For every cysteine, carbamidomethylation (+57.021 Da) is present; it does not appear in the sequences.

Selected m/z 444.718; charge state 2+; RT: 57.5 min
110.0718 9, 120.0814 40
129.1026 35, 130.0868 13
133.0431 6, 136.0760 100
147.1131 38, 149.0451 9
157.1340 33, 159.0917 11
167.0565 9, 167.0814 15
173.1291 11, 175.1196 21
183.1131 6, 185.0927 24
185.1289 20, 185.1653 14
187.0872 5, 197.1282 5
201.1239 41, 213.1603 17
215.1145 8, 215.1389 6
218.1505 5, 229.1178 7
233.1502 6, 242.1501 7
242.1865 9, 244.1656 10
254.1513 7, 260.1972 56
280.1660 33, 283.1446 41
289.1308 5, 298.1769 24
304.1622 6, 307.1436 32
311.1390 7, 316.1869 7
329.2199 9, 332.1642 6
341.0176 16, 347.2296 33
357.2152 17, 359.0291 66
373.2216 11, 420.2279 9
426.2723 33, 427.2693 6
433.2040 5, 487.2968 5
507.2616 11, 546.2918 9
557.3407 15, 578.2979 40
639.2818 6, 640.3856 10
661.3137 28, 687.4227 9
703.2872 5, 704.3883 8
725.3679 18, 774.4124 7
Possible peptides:
#1 YFASLCK (prob. 99%)
Theoretical neutral mass: 887.4211 Da
Intensity explained: 35%
Cleavages seen: 6 of 6
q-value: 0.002
Assigned peaks: y(1) at 147.1131; y(2) at 307.1436; y(3) at 420.2279; y(4) at 507.2616; y(5) at 578.2979; y(6) at 725.3679; b(2) at 311.1390; y(1)-H2O at 129.1026; y(1)-NH3 at 130.0868; y(2)-H2O at 289.1308; a(2) at 283.1446; Imm-F at 120.0814; Imm-C(cam) at 133.0431; Imm-Y at 136.0760

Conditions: The proteins underwent trypsin digestion. Fragmentation by HCD.